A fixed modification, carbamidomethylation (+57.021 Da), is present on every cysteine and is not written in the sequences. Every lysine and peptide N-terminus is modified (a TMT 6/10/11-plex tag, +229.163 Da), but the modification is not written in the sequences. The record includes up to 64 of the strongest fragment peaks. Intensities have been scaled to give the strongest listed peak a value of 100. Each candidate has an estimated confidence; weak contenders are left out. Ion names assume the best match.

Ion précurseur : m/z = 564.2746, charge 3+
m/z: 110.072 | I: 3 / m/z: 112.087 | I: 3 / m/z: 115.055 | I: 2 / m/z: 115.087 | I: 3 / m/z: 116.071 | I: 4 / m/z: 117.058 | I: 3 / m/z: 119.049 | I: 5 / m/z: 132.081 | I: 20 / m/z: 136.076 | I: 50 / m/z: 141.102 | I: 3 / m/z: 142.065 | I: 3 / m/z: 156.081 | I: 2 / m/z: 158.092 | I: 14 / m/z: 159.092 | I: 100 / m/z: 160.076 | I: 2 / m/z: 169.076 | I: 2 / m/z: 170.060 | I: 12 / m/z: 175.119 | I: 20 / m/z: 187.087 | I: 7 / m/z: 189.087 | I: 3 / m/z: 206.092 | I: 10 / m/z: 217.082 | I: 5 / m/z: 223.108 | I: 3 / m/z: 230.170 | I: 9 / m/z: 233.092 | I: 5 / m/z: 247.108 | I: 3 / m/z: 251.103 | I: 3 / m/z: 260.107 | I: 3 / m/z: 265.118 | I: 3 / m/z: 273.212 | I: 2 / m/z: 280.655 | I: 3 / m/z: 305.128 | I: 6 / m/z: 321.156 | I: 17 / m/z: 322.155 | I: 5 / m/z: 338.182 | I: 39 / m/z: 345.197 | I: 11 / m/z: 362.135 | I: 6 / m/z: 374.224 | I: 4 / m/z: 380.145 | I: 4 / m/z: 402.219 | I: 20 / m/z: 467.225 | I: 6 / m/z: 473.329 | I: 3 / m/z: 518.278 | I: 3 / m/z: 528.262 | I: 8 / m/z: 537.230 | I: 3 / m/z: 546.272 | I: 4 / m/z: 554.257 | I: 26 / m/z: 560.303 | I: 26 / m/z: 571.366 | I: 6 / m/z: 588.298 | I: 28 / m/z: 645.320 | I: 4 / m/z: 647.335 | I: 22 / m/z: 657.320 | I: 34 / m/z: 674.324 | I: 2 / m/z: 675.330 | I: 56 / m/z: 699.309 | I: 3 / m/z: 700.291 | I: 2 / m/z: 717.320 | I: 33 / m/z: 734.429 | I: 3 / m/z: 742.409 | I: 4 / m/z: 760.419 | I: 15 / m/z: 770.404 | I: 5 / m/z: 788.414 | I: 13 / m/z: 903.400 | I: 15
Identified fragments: y1 +R at 175.119, y2 +Y at 338.182, y3 +E at 467.225, y4 +S at 554.257, y5 +Y at 717.320, y6 +W at 903.400, b1 +D at 345.197, b2 +G at 402.219, b3 +W at 588.298, b4 +S at 675.330, b5 +L at 788.414, y1-NH3 at 158.092, y2-NH3 at 321.156, y4-NH3 at 537.230, y5-H2O at 699.309, y5-NH3 at 700.291, b4-H2O at 657.320, b5-H2O at 770.404, a2 at 374.224, a3 at 560.303, a4 at 647.335, a5 at 760.419, int. SE-CO at 189.087, int. SE at 217.082, int. YS-CO at 223.108, int. YS-H2O at 233.092, int. YS at 251.103, int. YSE-H2O at 362.135, int. YSE at 380.145, imm. R-NH3 at 112.087, imm. Y at 136.076, imm. W at 159.092, cleaved tag at 230.170
Proposed peptides:
#1 DGWSLWYSEYR - very high, 99%
Modifications: only the fixed ones | Matched intensity: 81% | From protein: Elongation factor 1-gamma (EEF1G, P26641) | Position in protein: 317-327 | Species: Homo sapiens | Residues whose order the peaks leave open: none

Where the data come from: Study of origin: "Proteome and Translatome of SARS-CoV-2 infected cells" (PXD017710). Organism: Homo sapiens. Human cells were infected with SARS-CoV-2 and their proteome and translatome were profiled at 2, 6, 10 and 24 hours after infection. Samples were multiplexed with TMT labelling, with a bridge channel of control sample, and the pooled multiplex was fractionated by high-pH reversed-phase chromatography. Recorded for this sample: run type: fraction series; material: cells; fraction: 5. Protein cleavage by trypsin. For these measurements the instrument was Q Exactive HF and fragmentation was done by HCD.